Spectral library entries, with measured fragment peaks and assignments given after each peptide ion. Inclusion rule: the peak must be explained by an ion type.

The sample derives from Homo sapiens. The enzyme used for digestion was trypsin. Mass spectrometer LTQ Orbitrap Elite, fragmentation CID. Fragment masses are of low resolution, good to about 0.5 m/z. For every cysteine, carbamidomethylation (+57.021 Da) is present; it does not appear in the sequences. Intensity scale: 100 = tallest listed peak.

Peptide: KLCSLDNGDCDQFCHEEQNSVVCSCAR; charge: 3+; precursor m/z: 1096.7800
653.33 / 39 [y5+] | 717.37 / 20 [b6+] | 752.44 / 33 [y6+] | 868.46 / 12 [y14++] | 926.17 / 22 [b15++] |
938.43 / 31 [y8+] | 939.51 / 13 [y8+ isotope] | 942.17 / 28 [y15++] | 981.50 / 12 [b16-H2O++] | 1006.28 / 20 [y16++] |
1016.60 / 21 [y25+++] | 1052.66 / 31 [y9+] | 1055.19 / 29 [b17++] | 1143.74 / 54 [y18++] | 1176.23 / 15 [b19++] |
1180.51 / 20 [y10+] | 1229.72 / 46 [y20++] | 1278.52 / 18 [b11+] | 1279.53 / 16 [b11+ isotope] | 1286.91 / 100 [y21++] |
1309.75 / 36 [y11+] | 1310.67 / 31 [y11+ isotope] | 1318.92 / 25 [b22++] | 1344.40 / 57 [y22++] | 1438.73 / 25 [y12+] |
1444.36 / 23 [y24++] | 1524.52 / 23 [y25++] | 1553.86 / 16 [b13+]
Conf.: secure